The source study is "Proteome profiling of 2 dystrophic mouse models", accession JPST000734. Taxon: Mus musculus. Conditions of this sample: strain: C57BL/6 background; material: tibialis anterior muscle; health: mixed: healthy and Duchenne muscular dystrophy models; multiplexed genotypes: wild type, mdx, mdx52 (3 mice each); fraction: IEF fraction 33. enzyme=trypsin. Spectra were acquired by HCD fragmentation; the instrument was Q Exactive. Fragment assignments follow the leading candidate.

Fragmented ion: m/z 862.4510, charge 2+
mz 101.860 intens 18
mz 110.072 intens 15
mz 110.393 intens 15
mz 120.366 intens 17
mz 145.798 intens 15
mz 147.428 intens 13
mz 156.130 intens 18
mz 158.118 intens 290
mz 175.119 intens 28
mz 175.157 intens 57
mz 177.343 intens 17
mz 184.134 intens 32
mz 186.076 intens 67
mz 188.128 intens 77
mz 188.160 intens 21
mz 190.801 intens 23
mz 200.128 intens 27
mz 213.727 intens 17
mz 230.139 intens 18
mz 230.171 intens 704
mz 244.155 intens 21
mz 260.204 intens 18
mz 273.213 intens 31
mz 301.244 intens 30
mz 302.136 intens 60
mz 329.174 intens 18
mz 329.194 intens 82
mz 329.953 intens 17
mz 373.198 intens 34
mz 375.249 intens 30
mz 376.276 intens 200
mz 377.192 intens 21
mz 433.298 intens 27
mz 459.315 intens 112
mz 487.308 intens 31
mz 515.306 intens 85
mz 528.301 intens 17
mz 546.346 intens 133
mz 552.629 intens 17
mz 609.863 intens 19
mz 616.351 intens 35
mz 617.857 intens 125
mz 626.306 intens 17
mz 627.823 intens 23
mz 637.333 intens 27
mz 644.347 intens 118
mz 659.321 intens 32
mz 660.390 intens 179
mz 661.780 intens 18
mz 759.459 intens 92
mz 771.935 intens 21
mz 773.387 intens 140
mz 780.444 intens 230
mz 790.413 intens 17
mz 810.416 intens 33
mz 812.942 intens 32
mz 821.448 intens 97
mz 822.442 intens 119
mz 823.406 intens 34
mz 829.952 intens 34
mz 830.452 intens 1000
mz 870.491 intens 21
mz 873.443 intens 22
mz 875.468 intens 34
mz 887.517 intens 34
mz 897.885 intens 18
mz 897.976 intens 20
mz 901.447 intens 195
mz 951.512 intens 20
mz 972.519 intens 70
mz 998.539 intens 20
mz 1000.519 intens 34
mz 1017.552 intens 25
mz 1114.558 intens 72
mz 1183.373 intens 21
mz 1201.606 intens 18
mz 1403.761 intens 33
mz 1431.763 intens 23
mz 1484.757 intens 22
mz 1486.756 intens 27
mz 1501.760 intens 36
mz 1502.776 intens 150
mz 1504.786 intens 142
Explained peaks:
376.276,y1 +K(+229.16)
951.512,y6
515.306,b2 +(+229.16)-GK(+100.02)
644.347,b3 +E
773.387,b4 +E
901.447,b5 +Q
1000.519,b6 +V
1114.558,b7 +N
1201.606,b8 +S
459.315,y2-CH4SO
546.346,y3-CH4SO
660.390,y4-CH4SO
759.459,y5-CH4SO
887.517,y6-CH4SO
487.308,a2
616.351,a3
972.519,a6
830.452,p-CH4SO++
230.171,tag ion
Peptide: (+229.16)-GK(+100.02)EEQVNSM(+15.99)K(+229.16) [90%]
Modifications: a TMT 6/10/11-plex tag on the N-terminus, succinylation on K2, oxidation on M9 and a TMT 6/10/11-plex tag on K10; Elemental formula: C66[13C]8H124N16[15N]2O26S; Precursor error: +0.6 ppm; Bond coverage: 8 of 9; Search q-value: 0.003; Residues the ladder does not order: G1-K2